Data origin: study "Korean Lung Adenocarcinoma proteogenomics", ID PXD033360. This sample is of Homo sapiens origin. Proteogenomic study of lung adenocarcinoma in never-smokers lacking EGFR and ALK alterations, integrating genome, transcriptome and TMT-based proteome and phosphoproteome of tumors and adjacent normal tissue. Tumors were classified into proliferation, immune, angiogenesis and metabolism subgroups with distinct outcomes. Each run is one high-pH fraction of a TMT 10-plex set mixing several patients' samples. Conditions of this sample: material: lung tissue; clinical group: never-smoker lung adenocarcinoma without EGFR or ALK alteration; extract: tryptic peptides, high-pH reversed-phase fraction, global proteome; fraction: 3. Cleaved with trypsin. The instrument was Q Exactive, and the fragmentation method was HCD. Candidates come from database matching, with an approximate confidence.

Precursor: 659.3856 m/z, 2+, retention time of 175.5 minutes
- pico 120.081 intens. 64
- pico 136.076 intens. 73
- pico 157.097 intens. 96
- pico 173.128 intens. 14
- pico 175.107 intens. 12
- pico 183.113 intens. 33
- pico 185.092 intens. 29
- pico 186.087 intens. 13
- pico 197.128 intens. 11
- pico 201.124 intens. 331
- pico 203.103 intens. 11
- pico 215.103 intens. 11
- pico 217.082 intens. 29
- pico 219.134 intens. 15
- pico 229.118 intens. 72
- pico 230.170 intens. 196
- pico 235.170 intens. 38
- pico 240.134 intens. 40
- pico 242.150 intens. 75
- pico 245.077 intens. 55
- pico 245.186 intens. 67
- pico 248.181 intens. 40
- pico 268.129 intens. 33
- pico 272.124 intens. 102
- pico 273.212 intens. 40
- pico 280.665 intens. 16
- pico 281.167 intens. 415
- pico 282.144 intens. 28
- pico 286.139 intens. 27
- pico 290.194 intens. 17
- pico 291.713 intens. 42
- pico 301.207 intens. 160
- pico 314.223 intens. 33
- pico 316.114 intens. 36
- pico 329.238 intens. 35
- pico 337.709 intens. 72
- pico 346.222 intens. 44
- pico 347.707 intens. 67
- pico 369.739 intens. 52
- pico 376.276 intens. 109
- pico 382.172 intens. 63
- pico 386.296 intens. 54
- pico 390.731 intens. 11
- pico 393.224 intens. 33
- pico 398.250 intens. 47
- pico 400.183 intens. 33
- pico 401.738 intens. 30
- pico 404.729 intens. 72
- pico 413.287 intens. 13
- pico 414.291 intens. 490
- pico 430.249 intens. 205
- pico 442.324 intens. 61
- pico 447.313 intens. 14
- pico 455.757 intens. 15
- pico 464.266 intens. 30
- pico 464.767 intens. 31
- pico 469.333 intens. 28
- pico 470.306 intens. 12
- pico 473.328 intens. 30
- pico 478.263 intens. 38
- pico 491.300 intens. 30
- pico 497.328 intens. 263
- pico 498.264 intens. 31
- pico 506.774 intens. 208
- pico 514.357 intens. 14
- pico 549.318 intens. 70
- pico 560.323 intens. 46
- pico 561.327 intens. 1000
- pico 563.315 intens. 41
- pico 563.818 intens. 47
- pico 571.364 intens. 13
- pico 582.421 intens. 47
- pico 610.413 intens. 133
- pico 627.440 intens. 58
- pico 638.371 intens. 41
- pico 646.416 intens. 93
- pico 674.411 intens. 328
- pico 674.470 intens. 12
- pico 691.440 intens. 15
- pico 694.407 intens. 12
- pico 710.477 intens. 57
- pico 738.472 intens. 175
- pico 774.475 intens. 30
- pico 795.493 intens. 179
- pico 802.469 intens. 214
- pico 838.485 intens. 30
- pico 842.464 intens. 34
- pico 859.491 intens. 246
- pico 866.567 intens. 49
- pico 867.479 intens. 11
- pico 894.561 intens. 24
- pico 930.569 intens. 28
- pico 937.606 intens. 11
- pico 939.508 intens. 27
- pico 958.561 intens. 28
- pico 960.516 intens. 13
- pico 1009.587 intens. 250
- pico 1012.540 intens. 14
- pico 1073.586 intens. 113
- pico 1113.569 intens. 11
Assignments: whole tag = 230.170, y2 = 245.186, GVD internal = 272.124, a1 = 273.212, b1 = 301.207, a2 = 386.296, QGVD internal = 400.183, b2 = 414.291, b3-CH4SO = 497.328, b3 = 561.327, b4-CH4SO = 610.413, a4 = 646.416, b4 = 674.411, b5-CH4SO = 738.472, a5 = 774.475, b6-CH4SO = 795.493, b5 = 802.469, b6-NH3 = 842.464, b6 = 859.491, b7-CH4SO = 894.561, a7 = 930.569, b7 = 958.561, b8-CH4SO = 1009.587, b8 = 1073.586
Best match: [TMT6plex]-ALM[Oxidation]LQGVDLL (99%)
Calculated monoisotopic mass: 1316.7577 Da; Cleavages seen: 8 of 9; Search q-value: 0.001; Protein: 60 kDa heat shock protein, mitochondrial (HSPD1, P10809); Species: Homo sapiens; Precursor neutral mass: 1316.757 Da; Residues whose order the peaks leave open: none